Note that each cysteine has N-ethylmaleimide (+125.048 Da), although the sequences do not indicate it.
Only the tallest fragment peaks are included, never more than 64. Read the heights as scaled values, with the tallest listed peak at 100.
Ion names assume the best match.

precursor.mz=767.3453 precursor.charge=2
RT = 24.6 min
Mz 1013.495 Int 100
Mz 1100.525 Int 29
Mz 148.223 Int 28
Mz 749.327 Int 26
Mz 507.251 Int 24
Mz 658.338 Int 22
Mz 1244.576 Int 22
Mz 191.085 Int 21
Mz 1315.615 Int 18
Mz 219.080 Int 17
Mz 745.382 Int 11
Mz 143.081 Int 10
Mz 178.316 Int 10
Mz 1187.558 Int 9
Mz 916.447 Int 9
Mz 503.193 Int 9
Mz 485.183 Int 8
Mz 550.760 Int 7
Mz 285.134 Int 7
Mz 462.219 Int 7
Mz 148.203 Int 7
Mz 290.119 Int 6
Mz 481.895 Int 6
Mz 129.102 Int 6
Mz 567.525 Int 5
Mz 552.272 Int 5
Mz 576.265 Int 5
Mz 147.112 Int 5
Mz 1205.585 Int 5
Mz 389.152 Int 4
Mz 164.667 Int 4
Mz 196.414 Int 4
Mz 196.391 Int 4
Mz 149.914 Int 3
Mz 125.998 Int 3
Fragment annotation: 129.102 y(1)-H2O, 147.112 y(1), 191.085 a(2), 219.080 b(2), 290.119 b(3), 462.219 y(4), 503.193 b(6)-H2O, 507.251 y(10)++, 550.760 y(11)++, 658.338 y(6), 745.382 y(7), 916.447 y(9), 1013.495 y(10), 1100.525 y(11), 1187.558 y(12), 1244.576 y(13), 1315.615 y(14)
Best hit: SMAGSSPGNSPVEGEK, 0.99
PTMs: none; Elemental formula: C61H100N18O26S; Calculated mass: 1532.6777 Da; Bonds covered: 10 of 15; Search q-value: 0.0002; Protein: Uncharacterized protein (AAT19DRAFT_9027, A0A2T0AIY8); Position in protein: 452-467; Protein's organism: Rhodotorula toruloides; Measured neutral mass: 1532.676 Da

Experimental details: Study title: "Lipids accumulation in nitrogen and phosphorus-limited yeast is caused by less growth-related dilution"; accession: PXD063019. Organisms in this study: Yarrowia lipolytica and Rhodotorula toruloides. Experimental condition: strain: IFO0880; material: cells; method: label-free data-dependent acquisition, Orbitrap Fusion Lumos. Proteolytic enzyme: trypsin. The fragmentation method was HCD.